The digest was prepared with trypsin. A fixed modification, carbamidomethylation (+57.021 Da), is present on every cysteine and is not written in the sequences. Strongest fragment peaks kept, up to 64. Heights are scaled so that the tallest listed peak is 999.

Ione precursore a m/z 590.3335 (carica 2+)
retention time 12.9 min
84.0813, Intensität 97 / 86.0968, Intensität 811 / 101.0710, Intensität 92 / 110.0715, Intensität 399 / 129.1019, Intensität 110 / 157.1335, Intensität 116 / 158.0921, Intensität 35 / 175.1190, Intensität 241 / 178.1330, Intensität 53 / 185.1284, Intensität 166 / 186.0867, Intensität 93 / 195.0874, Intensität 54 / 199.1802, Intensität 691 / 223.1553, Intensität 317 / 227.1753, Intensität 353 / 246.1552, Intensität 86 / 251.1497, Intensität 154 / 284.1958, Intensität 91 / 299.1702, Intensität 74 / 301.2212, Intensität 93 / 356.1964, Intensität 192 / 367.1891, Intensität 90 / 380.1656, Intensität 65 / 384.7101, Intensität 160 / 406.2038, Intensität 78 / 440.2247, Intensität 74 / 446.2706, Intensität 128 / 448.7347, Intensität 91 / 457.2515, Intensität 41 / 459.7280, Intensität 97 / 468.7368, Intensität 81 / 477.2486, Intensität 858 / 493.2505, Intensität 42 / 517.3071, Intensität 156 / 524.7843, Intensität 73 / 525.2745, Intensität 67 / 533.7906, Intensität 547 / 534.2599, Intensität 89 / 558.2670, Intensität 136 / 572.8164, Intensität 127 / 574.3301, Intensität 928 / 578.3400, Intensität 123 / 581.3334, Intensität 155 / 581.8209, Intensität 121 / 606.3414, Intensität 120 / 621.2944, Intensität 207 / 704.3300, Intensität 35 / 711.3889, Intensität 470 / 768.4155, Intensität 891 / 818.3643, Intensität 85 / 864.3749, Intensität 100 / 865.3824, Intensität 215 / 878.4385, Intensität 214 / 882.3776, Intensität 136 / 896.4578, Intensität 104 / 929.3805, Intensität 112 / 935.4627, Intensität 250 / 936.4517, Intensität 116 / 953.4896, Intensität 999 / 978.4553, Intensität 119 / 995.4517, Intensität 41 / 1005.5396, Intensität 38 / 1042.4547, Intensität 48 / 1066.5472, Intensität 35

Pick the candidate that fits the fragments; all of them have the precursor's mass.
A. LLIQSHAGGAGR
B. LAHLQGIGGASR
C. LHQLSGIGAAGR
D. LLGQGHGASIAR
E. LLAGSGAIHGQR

Option D.

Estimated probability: 0.99
Labelled peaks: Imm-L/I at 86.0968 | Imm-Q at 101.0710 | Imm-H at 110.0715 | internal IA-28 at 157.1335 | y1-17 at 158.0921 | y1 at 175.1190 | internal IA at 185.1284 | internal GQ at 186.0867 | internal GH at 195.0874 | a2 at 199.1802 | b2 at 227.1753 | y2 at 246.1552 | b3 at 284.1958 | internal LGQ at 299.1702 | y7^2 at 356.1964 | internal GQGH at 380.1656 | y8^2 at 384.7101 | y9-17^2 at 440.2247 | y4 at 446.2706 | y9^2 at 448.7347 | y10-17^2 at 468.7368 | y10^2 at 477.2486 | y5 at 517.3071 | y11-18^2 at 524.7843 | y11-17^2 at 525.2745 | y11^2 at 533.7906 | y6 at 574.3301 | a6 at 578.3400 | parent-18^2 at 581.3334 | parent-17^2 at 581.8209 | b6 at 606.3414 | y7 at 711.3889 | y8 at 768.4155 | y9 at 896.4578 | y10-17 at 936.4517 | y10 at 953.4896 | b11 at 1005.5396